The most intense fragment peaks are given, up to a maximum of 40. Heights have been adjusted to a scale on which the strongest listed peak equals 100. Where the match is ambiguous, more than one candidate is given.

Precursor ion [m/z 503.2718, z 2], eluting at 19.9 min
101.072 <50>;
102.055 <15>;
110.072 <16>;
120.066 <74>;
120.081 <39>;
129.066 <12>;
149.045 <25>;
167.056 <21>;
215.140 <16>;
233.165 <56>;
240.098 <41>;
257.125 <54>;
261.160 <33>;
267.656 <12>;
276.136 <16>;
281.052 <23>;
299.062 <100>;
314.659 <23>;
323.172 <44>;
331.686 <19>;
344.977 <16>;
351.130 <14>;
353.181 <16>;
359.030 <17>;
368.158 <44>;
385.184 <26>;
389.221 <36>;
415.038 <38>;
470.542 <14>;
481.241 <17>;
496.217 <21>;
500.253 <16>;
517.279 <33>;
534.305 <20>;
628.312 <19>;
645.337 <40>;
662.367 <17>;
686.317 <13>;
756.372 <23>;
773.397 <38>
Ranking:
1. LFQQQQLT [firm, 99%]
Mass error: -0.0 ppm; Explained intensity: 44%; Bond coverage: 6 of 7; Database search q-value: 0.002; Precursor neutral mass: 1004.529 Da; Specificity: one end was not made by the enzyme; Order not fixed by the main ion series: L1-F2
Matched peaks:
120.066: y1
233.165: a2
101.072: imm(Q)
645.337: b5
120.081: imm(F)
773.397: b6
389.221: b3
261.160: b2
517.279: b4
385.184: int QQQ
756.372: b6-NH3
628.312: b5-NH3
500.253: b4-NH3
215.140: y2-H2O
102.055: y1-H2O

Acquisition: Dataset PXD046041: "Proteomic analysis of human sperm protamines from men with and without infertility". The biological material was derived from Homo sapiens. Conditions of this sample: material: sperm; extract: acid-extracted protamines, gel bands of protamine 1 and 2. Peptides were produced with trypsin as the protease. Acquired on Orbitrap Fusion Lumos.